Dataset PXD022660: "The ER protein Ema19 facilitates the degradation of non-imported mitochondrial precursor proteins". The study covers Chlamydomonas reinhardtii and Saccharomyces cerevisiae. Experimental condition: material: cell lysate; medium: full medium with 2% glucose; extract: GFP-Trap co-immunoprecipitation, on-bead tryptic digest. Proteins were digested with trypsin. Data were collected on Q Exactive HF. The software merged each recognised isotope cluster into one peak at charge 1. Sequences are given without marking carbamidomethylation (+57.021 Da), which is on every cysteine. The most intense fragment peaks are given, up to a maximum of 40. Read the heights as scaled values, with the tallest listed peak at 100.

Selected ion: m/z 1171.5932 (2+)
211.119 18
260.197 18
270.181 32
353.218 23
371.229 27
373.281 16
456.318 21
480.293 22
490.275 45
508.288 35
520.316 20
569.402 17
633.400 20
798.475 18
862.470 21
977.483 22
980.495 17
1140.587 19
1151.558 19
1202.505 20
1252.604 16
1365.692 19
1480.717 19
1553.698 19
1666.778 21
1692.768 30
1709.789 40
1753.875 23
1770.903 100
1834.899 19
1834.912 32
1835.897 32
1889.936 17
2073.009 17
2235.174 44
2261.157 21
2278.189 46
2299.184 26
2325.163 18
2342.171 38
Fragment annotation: y2 +IK = 260.197; y3 +L = 373.281; y4 +M[+15.9949] = 520.316; y5 +I = 633.400; y7 +ND = 862.470; y16 = 1834.899; y18 +TH = 2073.009; b2 +[+43.0058]-II = 270.181; b3 +T = 371.229; b4 +H = 508.288; b8 = 980.495; b10 +GN = 1151.558; b11 +T = 1252.604; b12 +L = 1365.692; b13 +D = 1480.717; b15 +ND = 1709.789; y4-CH4SO = 456.318; y5-CH4SO = 569.402; y7-CH4SO = 798.475; y16-CH4SO = 1770.903; b3-H2O = 353.218; b4-H2O = 490.275; b15-NH3 = 1692.768; a4 = 480.293; precursor = 2342.171; y16 M+1 = 1835.897
Potential peptides: {"[+43.0058]-IITHPNFNGNTLDNDIM[+15.9949]LIK": 0.80}
Measured neutral mass: 2341.172 Da